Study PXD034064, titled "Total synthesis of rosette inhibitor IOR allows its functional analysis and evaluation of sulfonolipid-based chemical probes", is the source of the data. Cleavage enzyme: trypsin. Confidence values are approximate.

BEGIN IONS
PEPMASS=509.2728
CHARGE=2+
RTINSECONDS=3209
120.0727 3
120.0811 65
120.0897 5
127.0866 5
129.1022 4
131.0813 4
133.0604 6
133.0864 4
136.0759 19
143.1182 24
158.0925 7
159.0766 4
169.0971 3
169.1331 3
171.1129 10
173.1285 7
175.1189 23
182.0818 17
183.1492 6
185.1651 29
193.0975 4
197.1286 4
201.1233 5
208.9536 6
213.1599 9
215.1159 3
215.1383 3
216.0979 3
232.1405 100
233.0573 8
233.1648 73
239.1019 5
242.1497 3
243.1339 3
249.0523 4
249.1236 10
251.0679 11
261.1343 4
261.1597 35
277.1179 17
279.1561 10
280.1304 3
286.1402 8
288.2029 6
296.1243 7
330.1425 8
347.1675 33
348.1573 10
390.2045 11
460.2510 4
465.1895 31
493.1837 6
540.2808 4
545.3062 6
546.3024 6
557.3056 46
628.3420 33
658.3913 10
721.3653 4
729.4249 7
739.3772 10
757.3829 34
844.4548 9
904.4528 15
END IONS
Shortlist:
1. IFEAPLN(deam)GR, probability 99%
Formula: C46H72N12O14
Calculated mass: 1016.5291 Da
Mass error: +1.9 ppm
Bonds covered: 8 of 8
Protein's organism: Echinicola pacifica
Measured neutral mass: 1016.531 Da
Peak labels: 232.1405 [y(2)]; 233.1648 [a(2)]; 120.0811 [Imm-F]; 557.3056 [y(5)]; 261.1597 [b(2)]; 757.3829 [y(7)]; 347.1675 [y(3)]; 628.3420 [y(6)]; 175.1189 [y(1)]; 277.1179 [internal-FE]; 904.4528 [y(8)]; 390.2045 [b(3)]; 739.3772 [y(7)-H2O]; 249.1236 [internal-FE-CO]; 279.1561 [y(5) 2+]; 348.1573 [internal-FEA]; 330.1425 [y(3)-NH3]; 286.1402 [internal-LN(deam)G]; 158.0925 [y(1)-NH3]; 540.2808 [b(5)-H2O]; 460.2510 [y(4)]; 215.1159 [y(2)-NH3]; 169.0971 [internal-AP]